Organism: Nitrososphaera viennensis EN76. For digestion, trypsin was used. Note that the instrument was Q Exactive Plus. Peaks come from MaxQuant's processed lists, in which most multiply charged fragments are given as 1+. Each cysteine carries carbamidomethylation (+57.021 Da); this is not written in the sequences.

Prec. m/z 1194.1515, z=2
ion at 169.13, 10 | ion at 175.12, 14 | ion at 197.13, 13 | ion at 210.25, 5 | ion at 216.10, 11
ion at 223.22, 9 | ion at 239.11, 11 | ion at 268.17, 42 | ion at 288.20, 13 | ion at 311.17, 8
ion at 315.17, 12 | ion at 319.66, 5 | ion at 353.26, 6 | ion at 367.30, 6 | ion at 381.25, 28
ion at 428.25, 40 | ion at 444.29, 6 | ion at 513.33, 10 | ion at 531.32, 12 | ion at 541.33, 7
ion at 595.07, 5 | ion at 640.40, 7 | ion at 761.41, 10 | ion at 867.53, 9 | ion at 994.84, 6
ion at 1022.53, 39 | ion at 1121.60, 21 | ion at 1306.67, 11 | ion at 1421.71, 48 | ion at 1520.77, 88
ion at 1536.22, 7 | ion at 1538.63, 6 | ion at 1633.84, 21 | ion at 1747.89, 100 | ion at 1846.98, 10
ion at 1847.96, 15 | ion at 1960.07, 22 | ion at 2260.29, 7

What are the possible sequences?
ISQVLVNLVDNAVNFTESGVIR
Match confidence: 99%

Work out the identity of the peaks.
175.12 (y1), 216.10 (internal SQ), 288.20 (y2), 311.17 (b3-H2O), 315.17 (internal SQV), 428.25 (b4), 444.29 (y4), 531.32 (y5), 541.33 (b5), 640.40 (b6), 761.41 (y7), 867.53 (b8), 1022.53 (y9), 1121.60 (y10), 1306.67 (y12), 1421.71 (y13), 1520.77 (y14), 1633.84 (y15), 1747.89 (y16), 1846.98 (y17), 1960.07 (y18)

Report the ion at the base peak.
At m/z 1747.89: y16, corresponding to the last 16 residues (NLVDNAVNFTESGVIR), charge 1+.

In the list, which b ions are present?
b4, b5, b6 and b8.

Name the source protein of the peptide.
histidine kinase (NVIE_001040, A0A060HFY7), residues 486 to 507.